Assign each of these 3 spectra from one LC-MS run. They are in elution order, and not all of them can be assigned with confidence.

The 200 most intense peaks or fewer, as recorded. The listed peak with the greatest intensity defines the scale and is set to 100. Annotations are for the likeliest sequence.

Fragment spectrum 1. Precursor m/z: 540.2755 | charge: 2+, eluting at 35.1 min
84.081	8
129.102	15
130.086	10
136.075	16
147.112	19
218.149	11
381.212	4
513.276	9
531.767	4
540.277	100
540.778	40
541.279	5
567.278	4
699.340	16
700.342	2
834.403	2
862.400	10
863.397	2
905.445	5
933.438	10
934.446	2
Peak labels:
m/z 147.112: y1
m/z 218.149: y2
m/z 381.212: y3
m/z 567.278: y5
m/z 513.276: b4
m/z 699.340: b6
m/z 862.400: b7
m/z 933.438: b8
m/z 129.102: y1-H2O
m/z 130.086: y1-NH3
m/z 834.403: a7
m/z 905.445: a8
m/z 531.767: precursor-NH3++
m/z 540.277: precursor++
m/z 84.081: imm. K-NH3
m/z 136.075: imm. Y
m/z 540.778: precursor++ iso1
m/z 541.279: precursor++ iso2
m/z 700.342: b6 iso1
m/z 863.397: b7 iso1
m/z 934.446: b8 iso1
Peptide: RIQDGEYAK
How sure: high, 99%
Precursor mass error: -4.0 ppm
Explained intensity: 100%
Observed mass: 1078.536 Da
Order taken from the database: R1-D4, G5-E6

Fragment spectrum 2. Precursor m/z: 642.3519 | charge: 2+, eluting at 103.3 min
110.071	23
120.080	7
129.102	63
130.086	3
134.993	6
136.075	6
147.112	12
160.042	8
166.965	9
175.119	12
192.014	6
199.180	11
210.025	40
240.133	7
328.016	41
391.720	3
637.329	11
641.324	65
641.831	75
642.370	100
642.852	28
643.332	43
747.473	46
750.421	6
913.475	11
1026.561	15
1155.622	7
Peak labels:
m/z 147.112: y1
m/z 637.329: y6
m/z 913.475: y8
m/z 1026.561: y9
m/z 129.102: y1-H2O
m/z 130.086: y1-NH3
m/z 240.133: b2-H2O
m/z 120.080: imm. F
m/z 136.075: imm. Y
Peptide: KELYIASNAFK
How sure: high, 99%
Precursor mass error: -2.2 ppm
Explained intensity: 20%
Observed mass: 1282.689 Da
Order taken from the database: K1-E2, Y4-I5, A6-F10

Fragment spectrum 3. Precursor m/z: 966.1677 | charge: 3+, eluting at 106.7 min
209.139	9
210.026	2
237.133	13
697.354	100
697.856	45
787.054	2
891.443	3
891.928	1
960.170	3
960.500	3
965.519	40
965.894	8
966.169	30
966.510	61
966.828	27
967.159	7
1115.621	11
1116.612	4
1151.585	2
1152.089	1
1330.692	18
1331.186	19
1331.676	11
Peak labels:
m/z 1115.621: y10
m/z 1151.585: y21++
m/z 1330.692: y25++
m/z 237.133: b2
m/z 891.443: b17++
m/z 209.139: a2
m/z 960.170: precursor-H2O+++
m/z 966.169: precursor+++
m/z 960.500: precursor-H2O+++ iso1
m/z 966.510: precursor+++ iso1
m/z 1152.089: y21++ iso1
m/z 1331.186: y25++ iso1
Peptide: HVTGTVYQSPEKGPDGKPYPGVTLNVR
How sure: low, 60%
Observed mass: 2895.481 Da

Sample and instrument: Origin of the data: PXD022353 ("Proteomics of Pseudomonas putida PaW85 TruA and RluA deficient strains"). Organism: Pseudomonas putida KT2440. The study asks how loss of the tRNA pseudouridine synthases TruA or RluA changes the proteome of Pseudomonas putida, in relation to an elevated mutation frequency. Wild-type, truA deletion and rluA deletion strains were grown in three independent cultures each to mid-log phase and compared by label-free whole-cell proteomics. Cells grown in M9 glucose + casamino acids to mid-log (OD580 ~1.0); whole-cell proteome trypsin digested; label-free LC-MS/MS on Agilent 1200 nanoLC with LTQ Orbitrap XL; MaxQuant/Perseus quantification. The sample: strain: PaW85 (KT2440 isogenic); material: whole cells; genotype: rluA deletion; medium: M9 glucose + casamino acids; time: mid-log phase. Digestion enzyme: trypsin. Note that the instrument was LTQ Orbitrap XL.